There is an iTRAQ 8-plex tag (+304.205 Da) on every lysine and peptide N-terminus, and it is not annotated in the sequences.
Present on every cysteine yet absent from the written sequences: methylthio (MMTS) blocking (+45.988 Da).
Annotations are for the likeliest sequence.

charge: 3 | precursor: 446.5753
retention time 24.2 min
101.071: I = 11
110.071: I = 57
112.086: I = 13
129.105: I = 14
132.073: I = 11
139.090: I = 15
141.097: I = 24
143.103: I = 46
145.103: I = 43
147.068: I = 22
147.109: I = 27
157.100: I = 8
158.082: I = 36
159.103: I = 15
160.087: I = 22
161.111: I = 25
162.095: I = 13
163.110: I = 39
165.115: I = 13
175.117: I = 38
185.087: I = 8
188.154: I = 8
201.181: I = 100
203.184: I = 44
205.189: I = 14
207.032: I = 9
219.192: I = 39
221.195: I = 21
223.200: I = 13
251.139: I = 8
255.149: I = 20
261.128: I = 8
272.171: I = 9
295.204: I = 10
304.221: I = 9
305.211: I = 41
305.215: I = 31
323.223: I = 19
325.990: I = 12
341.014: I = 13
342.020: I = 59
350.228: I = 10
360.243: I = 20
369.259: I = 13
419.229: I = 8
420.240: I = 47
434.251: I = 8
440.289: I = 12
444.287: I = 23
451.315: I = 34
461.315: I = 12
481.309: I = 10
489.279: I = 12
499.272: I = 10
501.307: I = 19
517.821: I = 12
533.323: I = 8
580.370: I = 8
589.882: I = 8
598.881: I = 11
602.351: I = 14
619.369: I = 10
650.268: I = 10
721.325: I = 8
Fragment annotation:
ion	m/z
tag ion	305.211
y1	175.117
y2-NH3	255.149
b2-NH3	501.307
Imm-R-NH3	112.086
b1	461.315
Imm-Q	101.071
y5	650.268
y2	272.171
b5^2	419.229
y6	721.325
y4^2	251.139
Call: RGVACTQPR, 0.90
Chemical formula: C47[13C]7H96N19[15N]O15S2 | Calculated monoisotopic mass: 1336.7011 Da | Explained intensity: 15% | Bonds covered: 6 of 8 | From protein: ATP-dependent RNA helicase DHX15 (DHX15, O43143) | Position in protein: 186-194 | Organism: Homo sapiens

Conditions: The origin of the sample is Homo sapiens. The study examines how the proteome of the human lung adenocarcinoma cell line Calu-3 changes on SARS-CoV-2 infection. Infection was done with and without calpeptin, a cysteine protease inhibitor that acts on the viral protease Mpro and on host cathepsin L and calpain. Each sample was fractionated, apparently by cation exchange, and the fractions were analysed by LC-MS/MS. Sample conditions: strain: Calu-3; material: cells. Proteolytic enzyme: trypsin. The experiment used TripleTOF 5600 as its mass spectrometer.